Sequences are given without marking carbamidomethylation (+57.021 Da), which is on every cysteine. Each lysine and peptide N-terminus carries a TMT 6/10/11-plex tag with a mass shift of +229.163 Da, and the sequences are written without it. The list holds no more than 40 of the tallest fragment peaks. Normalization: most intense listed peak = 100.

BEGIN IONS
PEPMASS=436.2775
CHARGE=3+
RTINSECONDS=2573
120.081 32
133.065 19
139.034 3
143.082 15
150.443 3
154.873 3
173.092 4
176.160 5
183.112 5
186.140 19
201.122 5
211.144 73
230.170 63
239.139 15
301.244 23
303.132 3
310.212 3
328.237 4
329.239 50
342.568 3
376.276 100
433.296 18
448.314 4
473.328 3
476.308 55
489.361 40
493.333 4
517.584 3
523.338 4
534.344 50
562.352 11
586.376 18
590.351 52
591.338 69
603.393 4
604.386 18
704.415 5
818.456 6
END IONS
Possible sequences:
#1 VFDINLK: 70%
#2 VFNIDLK: 30%
Neutral mass: 1305.811 Da
Marked peaks for the leading candidate:
y1+ +K: 376.28
y2+ +L: 489.36
y3+ +N: 603.39
b1+ +V: 329.24
b2+ +F: 476.31
b3+ +D: 591.34
b4+ +I: 704.42
b5+ +N: 818.46
y3-NH3+: 586.38
a1+: 301.24
a2+: 448.31
imm F: 120.08
intact tag: 230.17

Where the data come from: Derived from Homo sapiens. Experimental condition: run type: fraction series; material: synovial tissue; mixed groups: rheumatoid arthritis pools and osteoarthritis pools; extract: high pH reversed-phase peptide fraction. The enzyme used for digestion was trypsin. Mass spectrometer Q Exactive, fragmentation HCD.